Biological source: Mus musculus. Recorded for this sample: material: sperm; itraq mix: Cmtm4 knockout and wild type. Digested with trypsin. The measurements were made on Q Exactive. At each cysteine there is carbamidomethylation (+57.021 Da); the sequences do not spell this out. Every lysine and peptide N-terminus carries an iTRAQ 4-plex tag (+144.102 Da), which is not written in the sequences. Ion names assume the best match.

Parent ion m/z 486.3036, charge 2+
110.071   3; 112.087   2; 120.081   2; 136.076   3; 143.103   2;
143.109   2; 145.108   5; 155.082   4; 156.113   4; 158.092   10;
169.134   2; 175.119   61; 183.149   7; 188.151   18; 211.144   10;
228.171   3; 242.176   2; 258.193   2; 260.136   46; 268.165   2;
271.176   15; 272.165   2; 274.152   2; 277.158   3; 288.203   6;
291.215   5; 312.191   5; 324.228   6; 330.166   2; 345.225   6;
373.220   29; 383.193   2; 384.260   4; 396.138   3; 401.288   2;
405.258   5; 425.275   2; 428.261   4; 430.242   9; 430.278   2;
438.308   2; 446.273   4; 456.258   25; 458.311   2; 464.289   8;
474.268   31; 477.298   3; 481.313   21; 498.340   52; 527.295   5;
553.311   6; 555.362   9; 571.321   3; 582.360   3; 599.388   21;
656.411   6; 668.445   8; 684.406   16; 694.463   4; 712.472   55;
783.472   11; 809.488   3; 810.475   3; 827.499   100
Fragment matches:
mz,ion
175.12,y1
288.20,y2
401.29,y3
498.34,y4
599.39,y5
373.22,b2
474.27,b3
571.32,b4
684.41,b5
158.09,y1-NH3
271.18,y2-NH3
384.26,y3-NH3
481.31,y4-NH3
582.36,y5-NH3
456.26,b3-H2O
553.31,b4-H2O
345.23,a2
446.27,a3
656.41,a5
477.30,parent-H2O^2+
183.15,int(PL-CO)
211.14,int(PL)
312.19,int(TPL)
324.23,int(PLL)
425.28,int(TPLL)
112.09,Imm-R-NH3
145.11,cleaved tag
Top hit: VQ(deam)TPLLR (confidence 98%)
Chemical formula: C41[13C]3H78N11[15N]O12
Precursor error: -0.7 ppm
Explained intensity: 51%
Backbone bonds with an ion: 5 of 6
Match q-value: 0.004
Neutral mass: 970.593 Da